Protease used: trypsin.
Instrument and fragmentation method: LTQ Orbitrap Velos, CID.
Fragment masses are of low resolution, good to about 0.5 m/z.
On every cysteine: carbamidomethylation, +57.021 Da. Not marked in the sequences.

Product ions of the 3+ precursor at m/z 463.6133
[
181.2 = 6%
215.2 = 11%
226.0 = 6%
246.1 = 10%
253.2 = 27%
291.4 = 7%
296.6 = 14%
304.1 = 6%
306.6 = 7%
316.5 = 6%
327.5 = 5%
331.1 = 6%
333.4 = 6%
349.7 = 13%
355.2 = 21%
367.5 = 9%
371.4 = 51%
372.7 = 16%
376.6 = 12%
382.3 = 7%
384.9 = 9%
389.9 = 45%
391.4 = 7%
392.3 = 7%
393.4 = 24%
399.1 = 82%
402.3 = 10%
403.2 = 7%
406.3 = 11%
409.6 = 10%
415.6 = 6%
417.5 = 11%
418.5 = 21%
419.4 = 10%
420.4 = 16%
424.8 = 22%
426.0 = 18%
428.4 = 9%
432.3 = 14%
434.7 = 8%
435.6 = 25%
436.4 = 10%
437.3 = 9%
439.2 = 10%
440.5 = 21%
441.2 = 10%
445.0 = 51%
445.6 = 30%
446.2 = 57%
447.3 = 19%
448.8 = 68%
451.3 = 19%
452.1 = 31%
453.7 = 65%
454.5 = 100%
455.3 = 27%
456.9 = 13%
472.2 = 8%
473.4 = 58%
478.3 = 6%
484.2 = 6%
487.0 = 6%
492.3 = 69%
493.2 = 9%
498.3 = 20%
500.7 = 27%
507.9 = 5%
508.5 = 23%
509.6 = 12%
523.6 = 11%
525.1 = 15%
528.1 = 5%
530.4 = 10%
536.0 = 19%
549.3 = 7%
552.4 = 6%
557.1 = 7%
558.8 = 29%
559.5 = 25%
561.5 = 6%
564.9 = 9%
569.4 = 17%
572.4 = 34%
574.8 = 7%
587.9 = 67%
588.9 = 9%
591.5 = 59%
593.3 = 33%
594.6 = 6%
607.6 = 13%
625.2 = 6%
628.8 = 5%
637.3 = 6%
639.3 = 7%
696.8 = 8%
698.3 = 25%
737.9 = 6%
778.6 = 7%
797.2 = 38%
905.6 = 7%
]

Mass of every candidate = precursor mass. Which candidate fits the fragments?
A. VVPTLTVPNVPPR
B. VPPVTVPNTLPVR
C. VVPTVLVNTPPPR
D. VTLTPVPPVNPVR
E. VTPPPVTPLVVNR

Option: B; peptide: VPPVTVPNTLPVR. Totals of matched b and y ions: 5 for A, 8 for B, 2 for C, 6 for D and 6 for E.

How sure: 0.95
Fragment ions: 399.1 y7++, 448.8 y8++, 453.7 b9++, 371.4 y3, 593.3 b6, 393.4 b4, 905.6 b9